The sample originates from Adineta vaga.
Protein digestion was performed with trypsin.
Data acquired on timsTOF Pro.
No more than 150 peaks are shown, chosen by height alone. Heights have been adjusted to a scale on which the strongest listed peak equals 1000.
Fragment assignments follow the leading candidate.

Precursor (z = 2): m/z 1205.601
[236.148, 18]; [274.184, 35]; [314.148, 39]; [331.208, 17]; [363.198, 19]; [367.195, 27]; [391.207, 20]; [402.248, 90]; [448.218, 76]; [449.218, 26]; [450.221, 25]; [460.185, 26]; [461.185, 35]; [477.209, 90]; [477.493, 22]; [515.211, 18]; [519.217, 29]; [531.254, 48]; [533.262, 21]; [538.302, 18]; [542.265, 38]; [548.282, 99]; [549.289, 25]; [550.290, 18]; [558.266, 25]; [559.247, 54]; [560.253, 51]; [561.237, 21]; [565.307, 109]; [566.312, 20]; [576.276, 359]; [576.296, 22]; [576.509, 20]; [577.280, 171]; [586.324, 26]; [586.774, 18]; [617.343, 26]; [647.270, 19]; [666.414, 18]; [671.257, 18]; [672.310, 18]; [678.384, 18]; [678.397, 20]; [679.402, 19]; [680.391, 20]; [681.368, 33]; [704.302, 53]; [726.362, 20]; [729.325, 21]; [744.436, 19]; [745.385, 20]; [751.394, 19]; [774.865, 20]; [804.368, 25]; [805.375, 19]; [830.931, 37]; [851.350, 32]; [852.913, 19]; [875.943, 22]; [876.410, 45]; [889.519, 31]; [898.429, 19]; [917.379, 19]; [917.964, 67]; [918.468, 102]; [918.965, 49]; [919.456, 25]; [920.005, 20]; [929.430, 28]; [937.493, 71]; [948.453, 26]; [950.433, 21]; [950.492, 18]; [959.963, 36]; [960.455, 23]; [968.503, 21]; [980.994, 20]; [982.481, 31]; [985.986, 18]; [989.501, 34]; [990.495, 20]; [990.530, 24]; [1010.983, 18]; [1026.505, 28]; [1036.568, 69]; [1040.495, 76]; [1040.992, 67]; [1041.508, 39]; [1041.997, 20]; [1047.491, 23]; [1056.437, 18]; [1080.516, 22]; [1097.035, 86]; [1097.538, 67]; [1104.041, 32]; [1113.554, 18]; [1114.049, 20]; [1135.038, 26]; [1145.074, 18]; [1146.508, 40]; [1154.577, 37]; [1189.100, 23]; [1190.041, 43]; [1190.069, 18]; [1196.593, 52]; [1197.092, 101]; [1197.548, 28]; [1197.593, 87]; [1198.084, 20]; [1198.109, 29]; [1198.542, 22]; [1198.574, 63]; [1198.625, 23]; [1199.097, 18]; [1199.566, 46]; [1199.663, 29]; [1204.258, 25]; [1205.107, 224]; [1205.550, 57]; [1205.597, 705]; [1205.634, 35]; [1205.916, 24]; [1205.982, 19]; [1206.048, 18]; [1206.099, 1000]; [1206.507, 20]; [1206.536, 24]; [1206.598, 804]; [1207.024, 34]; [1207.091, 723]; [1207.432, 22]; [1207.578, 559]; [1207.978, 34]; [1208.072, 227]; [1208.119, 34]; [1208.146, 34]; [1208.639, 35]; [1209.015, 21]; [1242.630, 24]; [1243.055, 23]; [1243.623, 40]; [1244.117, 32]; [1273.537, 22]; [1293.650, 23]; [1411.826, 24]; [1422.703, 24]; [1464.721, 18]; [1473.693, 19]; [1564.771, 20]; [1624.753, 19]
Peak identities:
| m/z | ion |
|---|---|
| 274.184 | y(2) +VR |
| 331.208 | y(3) +G |
| 402.248 | y(4) +A |
| 565.307 | y(5) +Y |
| 678.397 | y(6) +I |
| 937.493 | y(8) +C(cam)V |
| 1036.568 | y(9) +V |
| 1293.650 | y(11) +EQ |
| 1422.703 | y(12) +E |
| 917.964 | y(16) 2+ |
| 314.148 | b(3) +QGQ |
| 477.209 | b(4) +Y |
| 576.276 | b(5) +V |
| 804.368 | b(7) +PM |
| 1473.693 | b(13) |
| 548.282 | y(5)-NH3 |
| 1040.495 | y(18)-NH3 2+ |
| 1104.041 | y(19)-H2O 2+ |
| 460.185 | b(4)-NH3 |
| 558.266 | b(5)-H2O |
| 559.247 | b(5)-NH3 |
| 1196.593 | prec-H2O 2+ |
| 1197.092 | prec-NH3 2+ |
| 1205.597 | prec 2+ |
| 448.218 | internal GQYV |
| 542.265 | internal PMAIE |
| 449.218 | internal GQYV 13C |
| 549.289 | y(5)-NH3 13C |
| 550.290 | y(5)-NH3 13C2 |
| 566.312 | y(5) 13C |
| 577.280 | b(5) 13C |
| 805.375 | b(7) 13C |
| 918.468 | y(16) 2+ 13C |
| 918.965 | y(16) 2+ 13C2 |
| 1040.992 | y(18)-NH3 2+ 13C |
| 1197.593 | prec-NH3 2+ 13C |
Call: QGQYVPMAIEEQVC(cam)VIYAGVR (prob. 99%)
Modified residues: carbamidomethylation on C14; Chemical formula: C106H168N28O32S2; Calculated monoisotopic mass: 2409.1821 Da; Intensity explained: 31%; Bond coverage: 13 of 20; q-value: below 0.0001